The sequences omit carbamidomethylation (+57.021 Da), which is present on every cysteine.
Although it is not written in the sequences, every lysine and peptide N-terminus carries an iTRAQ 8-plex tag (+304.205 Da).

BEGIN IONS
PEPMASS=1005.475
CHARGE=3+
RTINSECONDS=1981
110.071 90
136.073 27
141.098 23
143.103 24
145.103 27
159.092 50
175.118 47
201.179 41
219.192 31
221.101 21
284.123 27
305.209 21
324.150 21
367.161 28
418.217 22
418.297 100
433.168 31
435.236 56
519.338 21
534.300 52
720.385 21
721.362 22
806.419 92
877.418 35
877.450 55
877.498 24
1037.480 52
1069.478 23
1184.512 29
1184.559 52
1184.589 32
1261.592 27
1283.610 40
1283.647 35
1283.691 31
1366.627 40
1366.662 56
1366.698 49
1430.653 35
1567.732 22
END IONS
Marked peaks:
110.071,immonium H
136.073,immonium Y
159.092,immonium W
175.118,y1
284.123,int DAP
305.209,intact tag
418.217,y3-NH3
418.297,b1
435.236,y3
519.338,b2
534.300,y4
806.419,b5
877.418,y14++
877.450,b6
1037.480,y9
1069.478,y18++
1184.559,y10
1261.592,b10
1283.610,y11
1366.662,y12-CH4SO
1430.653,y12
1567.732,y13
Assignment: ITGDDAPGETWHM[Oxidation]VFSTEGEVPYR
Match probability: 0.99
Elemental formula: C126[13C]7H196N33[15N]O44S
Monoisotopic mass: 3013.4071 Da
Share of listed intensity explained: 65%
Bond coverage: 13 of 23
Order not shown by the fragments: G3-D5, P7-T10, S16-E20, P22-Y23

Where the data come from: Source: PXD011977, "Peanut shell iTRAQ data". The sample under study is from Arachis hypogaea. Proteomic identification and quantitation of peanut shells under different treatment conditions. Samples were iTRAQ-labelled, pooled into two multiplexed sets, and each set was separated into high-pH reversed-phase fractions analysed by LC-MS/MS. The sample: run type: fraction series; material: shell; extract: high-pH reversed-phase peptide fraction; itraq channels: mixed treatment conditions. Digestion: trypsin. Mass spectrometer used: TripleTOF 5600.